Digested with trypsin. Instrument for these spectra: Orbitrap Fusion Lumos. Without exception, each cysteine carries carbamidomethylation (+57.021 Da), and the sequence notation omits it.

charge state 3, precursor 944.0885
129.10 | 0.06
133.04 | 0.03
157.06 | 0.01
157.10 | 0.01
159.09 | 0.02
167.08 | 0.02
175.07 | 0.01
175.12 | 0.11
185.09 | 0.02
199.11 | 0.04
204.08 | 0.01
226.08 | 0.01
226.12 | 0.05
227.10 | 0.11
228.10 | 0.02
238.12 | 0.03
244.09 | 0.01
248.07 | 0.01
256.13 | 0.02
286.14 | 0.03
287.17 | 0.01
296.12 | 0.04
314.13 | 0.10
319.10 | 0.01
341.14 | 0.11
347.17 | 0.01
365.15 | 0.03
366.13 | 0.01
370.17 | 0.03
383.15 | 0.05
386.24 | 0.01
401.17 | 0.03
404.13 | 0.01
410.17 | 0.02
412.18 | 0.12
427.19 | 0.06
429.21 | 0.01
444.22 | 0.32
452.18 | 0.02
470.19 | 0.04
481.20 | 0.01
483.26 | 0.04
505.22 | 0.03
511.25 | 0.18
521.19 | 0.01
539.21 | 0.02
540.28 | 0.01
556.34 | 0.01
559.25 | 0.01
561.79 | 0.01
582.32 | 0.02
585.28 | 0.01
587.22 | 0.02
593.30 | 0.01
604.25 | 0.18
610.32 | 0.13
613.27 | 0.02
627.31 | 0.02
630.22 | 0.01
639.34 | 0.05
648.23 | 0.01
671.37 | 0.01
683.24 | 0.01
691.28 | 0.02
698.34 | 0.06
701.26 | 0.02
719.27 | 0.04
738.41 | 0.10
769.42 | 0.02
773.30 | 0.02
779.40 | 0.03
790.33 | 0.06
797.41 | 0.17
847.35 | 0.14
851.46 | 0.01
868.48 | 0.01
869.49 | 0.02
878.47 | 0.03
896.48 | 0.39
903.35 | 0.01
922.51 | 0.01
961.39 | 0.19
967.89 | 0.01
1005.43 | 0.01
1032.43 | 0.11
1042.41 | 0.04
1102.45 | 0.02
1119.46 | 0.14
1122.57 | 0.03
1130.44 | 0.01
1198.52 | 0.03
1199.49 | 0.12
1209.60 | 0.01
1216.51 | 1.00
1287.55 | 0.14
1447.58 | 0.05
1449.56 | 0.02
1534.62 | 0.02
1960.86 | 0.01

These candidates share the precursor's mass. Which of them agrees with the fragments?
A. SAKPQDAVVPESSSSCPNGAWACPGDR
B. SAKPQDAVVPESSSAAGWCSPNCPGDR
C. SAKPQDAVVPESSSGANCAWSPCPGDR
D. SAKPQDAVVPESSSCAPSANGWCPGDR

D fits best.

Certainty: 0.99
Identified fragments:
133.04 → Imm-C(cam)
157.06 → int(SS-H2O)
157.10 → int(PS-CO)
159.09 → Imm-W
167.08 → int(PS-H2O)
175.07 → int(SS)
175.12 → y1
185.09 → int(PS)
199.11 → int(PE-CO)
226.12 → int(PQ)
227.10 → int(PE)
238.12 → int(APS-H2O)
244.09 → int(QD)
248.07 → int(SC)
256.13 → int(APS)
286.14 → int(DAV)
287.17 → b3
296.12 → int(PES-H2O)
314.13 → int(PES)
319.10 → int(SCA)
341.14 → int(PQD)
347.17 → y3
370.17 → int(PSAN)
401.17 → int(PESS)
412.18 → int(PQDA)
427.19 → y4-NH3
444.22 → y4
481.20 → y8++
511.25 → int(PQDAV)
561.79 → b11++
587.22 → y5-NH3
604.25 → y5
613.27 → int(PSANGW)
627.31 → b6
648.23 → int(PESSSC)
698.34 → b7
769.42 → a8
773.30 → y6-NH3
779.40 → b8-H2O
790.33 → y6
797.41 → b8
847.35 → y7
878.47 → b9-H2O
896.48 → b9
961.39 → y8
967.89 → y18++
1032.43 → y9
1102.45 → y10-NH3
1119.46 → y10
1122.57 → b11
1198.52 → y11-H2O
1199.49 → y11-NH3
1209.60 → b12
1216.51 → y11
1287.55 → y12
1447.58 → y13
1534.62 → y14